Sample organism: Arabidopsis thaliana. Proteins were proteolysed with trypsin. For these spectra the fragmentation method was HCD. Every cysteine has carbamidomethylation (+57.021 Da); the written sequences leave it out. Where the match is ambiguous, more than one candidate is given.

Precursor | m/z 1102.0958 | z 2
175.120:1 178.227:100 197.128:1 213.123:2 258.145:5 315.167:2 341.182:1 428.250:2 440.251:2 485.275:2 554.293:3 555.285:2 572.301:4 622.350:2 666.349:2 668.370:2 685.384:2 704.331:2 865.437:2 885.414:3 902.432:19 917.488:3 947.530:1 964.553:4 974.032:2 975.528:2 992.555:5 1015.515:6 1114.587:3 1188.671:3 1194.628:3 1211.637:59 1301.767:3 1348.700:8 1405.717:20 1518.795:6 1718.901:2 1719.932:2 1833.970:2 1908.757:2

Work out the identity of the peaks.
175.120 y1; 197.128 int PV; 258.145 b3; 315.167 int LNS; 428.250 int LNSL; 485.275 b5; 554.293 b6-H2O; 555.285 b6-NH3; 572.301 b6; 666.349 y13-NH3²⁺; 668.370 b7-NH3; 685.384 b7; 704.331 y7; 885.414 y9-NH3; 902.432 y9; 964.553 a10; 975.528 b10-NH3; 992.555 b10; 1015.515 y10; 1114.587 y11; 1188.671 b12; 1194.628 y12-NH3; 1211.637 y12; 1301.767 b13; 1348.700 y13; 1405.717 y14; 1518.795 y15; 1718.901 y17

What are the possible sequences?
SAVLNSLIGHPVLPTGENGATR
Certainty: 99%